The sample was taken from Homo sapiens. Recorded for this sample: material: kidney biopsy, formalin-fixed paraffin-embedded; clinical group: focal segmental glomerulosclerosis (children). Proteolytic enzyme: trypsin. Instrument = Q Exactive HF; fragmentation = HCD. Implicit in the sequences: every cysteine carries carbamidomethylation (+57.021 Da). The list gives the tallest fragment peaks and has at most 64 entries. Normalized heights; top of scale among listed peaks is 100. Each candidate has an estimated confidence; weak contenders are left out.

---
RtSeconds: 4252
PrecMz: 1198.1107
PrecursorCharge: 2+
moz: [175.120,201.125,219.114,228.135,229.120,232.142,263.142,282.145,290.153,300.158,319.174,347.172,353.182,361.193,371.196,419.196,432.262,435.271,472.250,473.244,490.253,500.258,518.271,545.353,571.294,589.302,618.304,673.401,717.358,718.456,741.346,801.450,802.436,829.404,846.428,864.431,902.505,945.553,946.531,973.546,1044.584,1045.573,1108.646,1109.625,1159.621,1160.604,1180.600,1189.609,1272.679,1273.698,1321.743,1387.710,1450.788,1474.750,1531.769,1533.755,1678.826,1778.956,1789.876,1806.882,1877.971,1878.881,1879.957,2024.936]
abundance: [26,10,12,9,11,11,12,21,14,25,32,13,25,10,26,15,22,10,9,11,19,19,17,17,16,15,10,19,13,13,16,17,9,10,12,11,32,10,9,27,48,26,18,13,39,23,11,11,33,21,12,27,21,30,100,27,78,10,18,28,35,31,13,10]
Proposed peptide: not identified